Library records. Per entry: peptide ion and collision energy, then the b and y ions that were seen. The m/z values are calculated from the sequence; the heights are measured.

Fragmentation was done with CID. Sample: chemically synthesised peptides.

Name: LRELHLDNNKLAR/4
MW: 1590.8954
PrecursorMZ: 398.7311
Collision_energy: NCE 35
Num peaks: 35
175.119 110 y1
180.124 90 y3²⁺
244.171 30 y4²⁺
246.156 470 y2
254.826 20 b6³⁺
270.192 130 b2
293.168 30 b7³⁺
301.193 40 y5²⁺
315.182 20 y8³⁺
325.193 549 b5²⁺
358.214 320 y6²⁺
359.240 999 y3
360.868 320 y9³⁺
369.196 40 b9³⁺
381.735 150 b6²⁺
399.235 20 b3
411.895 20 b10³⁺
415.728 160 y7²⁺
439.248 579 b7²⁺
441.577 10 y11³⁺
449.589 220 b11³⁺
472.270 759 y8²⁺
473.269 400 b12³⁺
487.335 100 y4
493.611 30 y12³⁺
496.270 350 b8²⁺
512.319 230 b4
540.799 90 y9²⁺
553.291 350 b9²⁺
601.378 20 y5
617.339 120 b10²⁺
649.378 130 b5
715.421 10 y6
762.462 30 b6
877.489 10 b7

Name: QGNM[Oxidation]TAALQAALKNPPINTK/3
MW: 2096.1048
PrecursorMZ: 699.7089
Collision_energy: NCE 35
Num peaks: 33
248.160 45 y2
335.200 45 y6²⁺
362.203 114 y3
392.222 91 y7²⁺
456.269 114 y8²⁺
512.811 272 y9²⁺
548.213 91 b5
572.340 159 y5
583.848 363 y11²⁺
619.250 91 b6
647.878 295 y12²⁺
657.845 91 b13²⁺
669.393 681 y6
690.288 340 b7
704.420 91 y13²⁺
714.867 23 b14²⁺
739.938 954 y14²⁺
763.393 45 b15²⁺
775.457 999 y15²⁺
783.436 659 y7
811.920 68 b16²⁺
825.981 818 y16²⁺
868.462 45 b17²⁺
899.498 114 y17²⁺
911.531 204 y8
925.483 68 b18²⁺
956.520 68 y18²⁺
976.007 45 b19²⁺
985.030 91 y19²⁺
1024.615 45 y9
1073.504 23 b11
1095.652 68 y10
1186.589 45 b12

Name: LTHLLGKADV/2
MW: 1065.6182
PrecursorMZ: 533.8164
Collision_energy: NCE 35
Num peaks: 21
215.139 20 b2
233.113 20 y2
289.687 20 b5²⁺
304.150 10 y3
352.198 150 b3
382.245 20 b7²⁺
417.763 70 b8²⁺
426.751 999 y8²⁺
432.245 60 y4
465.282 180 b4
475.277 380 b9²⁺
477.274 120 y9²⁺
489.267 310 y5
578.366 170 b5
602.351 320 y6
635.388 30 b6
715.435 210 y7
763.482 40 b7
834.520 60 b8
852.494 50 y8
949.547 40 b9

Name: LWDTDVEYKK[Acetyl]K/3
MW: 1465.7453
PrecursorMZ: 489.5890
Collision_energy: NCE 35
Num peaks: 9
300.171 120 b2
304.692 10 y4²⁺
415.198 10 b3
418.747 90 y6²⁺
526.785 60 y8²⁺
575.774 20 b9²⁺
584.298 999 y9²⁺
631.272 20 b5
677.338 330 y10²⁺

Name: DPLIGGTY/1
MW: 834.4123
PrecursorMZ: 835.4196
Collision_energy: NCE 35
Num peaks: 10
326.171 280 b3
340.150 10 y3
397.172 20 y4
439.255 370 b4
496.277 310 b5
510.256 170 y5
553.298 250 b6
623.340 50 y6
654.346 999 b7
720.393 40 y7

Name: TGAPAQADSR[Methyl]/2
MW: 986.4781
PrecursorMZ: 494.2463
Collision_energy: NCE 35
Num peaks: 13
159.076 30 b2
230.114 60 b3
276.167 80 y2
379.693 999 y7²⁺
391.194 20 y3
398.203 20 b5
415.212 140 y8²⁺
462.231 60 y4
526.262 20 b6
590.289 40 y5
661.326 20 y6
712.326 50 b8
758.379 250 y7

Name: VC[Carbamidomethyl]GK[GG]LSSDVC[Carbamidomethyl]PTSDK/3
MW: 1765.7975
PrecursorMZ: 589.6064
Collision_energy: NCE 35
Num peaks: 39
225.613 10 y4²⁺
260.106 100 b2
262.140 10 y2
274.140 20 y5²⁺
317.128 10 b3
336.679 20 b5²⁺
349.172 30 y3
354.155 50 y6²⁺
380.195 30 b6²⁺
403.689 40 y7²⁺
423.711 20 b7²⁺
450.219 30 y4
461.203 20 y8²⁺
481.224 120 b8²⁺
504.719 80 y9²⁺
530.758 140 b9²⁺
547.272 470 y5
548.235 120 y10²⁺
559.266 90 b4
604.777 30 y11²⁺
610.774 80 b10²⁺
672.350 100 b5
707.303 400 y6
709.824 30 b12²⁺
725.846 30 y12²⁺
753.340 10 b13²⁺
754.357 999 y13²⁺
759.382 70 b6
806.371 100 y7
810.853 10 b14²⁺
834.372 250 y14²⁺
846.414 20 b7
921.398 60 y8
961.441 60 b8
1008.430 60 y9
1060.509 40 b9
1095.462 40 y10
1208.546 20 y11
1220.540 10 b10